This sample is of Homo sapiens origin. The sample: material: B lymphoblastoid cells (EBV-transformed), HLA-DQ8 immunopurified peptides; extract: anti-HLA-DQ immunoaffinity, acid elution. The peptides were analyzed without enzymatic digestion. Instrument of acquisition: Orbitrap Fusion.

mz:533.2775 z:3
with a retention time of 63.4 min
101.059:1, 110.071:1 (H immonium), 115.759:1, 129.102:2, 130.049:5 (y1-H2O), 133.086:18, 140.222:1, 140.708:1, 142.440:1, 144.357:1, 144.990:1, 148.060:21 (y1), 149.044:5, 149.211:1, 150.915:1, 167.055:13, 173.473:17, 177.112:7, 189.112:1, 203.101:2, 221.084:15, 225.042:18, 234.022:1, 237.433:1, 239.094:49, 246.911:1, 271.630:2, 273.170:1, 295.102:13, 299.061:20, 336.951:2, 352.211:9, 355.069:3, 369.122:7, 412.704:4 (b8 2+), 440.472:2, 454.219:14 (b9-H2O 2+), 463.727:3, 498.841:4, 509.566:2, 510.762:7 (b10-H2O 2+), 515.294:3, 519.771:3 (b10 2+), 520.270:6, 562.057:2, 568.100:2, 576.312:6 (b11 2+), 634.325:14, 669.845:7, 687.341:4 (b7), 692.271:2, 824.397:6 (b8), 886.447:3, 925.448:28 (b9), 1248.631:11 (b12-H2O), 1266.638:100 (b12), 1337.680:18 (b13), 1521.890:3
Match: TGRDASVHTLLDALE (very high, 99%)
Modified residues: none
Molecular formula: C67H112N20O25
Theoretical neutral mass: 1596.8107 Da
Mass error: -0.0 ppm
Matched intensity: 46%
Backbone bonds with an ion: 8 of 14
From protein: Tumor necrosis factor receptor superfamily member 10B (TNFRSF10B, O14763)
Precursor neutral mass: 1596.811 Da
Residues the ladder does not order: T1-V7